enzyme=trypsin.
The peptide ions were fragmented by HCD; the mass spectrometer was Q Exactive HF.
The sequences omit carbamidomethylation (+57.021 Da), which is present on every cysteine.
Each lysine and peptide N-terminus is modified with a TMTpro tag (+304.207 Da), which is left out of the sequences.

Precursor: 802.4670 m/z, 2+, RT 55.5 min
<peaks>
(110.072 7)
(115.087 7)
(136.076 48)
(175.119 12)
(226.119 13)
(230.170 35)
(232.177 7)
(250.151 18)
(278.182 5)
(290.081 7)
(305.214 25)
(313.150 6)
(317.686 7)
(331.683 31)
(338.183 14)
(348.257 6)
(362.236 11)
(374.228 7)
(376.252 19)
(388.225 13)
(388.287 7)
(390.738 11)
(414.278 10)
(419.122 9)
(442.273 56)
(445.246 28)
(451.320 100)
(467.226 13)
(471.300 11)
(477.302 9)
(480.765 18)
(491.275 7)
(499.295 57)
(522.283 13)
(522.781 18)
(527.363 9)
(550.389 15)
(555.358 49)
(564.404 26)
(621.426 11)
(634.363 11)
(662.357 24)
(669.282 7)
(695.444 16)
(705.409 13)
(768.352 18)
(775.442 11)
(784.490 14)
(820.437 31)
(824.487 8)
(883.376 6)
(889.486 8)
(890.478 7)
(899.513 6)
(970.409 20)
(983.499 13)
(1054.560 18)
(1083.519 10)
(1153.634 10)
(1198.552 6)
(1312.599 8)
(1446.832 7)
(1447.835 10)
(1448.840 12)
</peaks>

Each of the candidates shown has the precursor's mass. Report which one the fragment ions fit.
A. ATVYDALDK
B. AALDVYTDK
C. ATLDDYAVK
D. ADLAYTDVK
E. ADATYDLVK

ATLDDYAVK (C).

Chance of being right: 0.99
Ions assigned: [(451.320, "y1 +K"), (550.389, "y2 +V"), (621.426, "y3 +A"), (784.490, "y4 +Y"), (899.513, "y5 +D"), (376.252, "b1 +A"), (477.302, "b2 +T"), (705.409, "b4 +LD"), (820.437, "b5 +D"), (983.499, "b6 +Y"), (348.257, "a1"), (136.076, "Imm-Y"), (305.214, "intact tag")]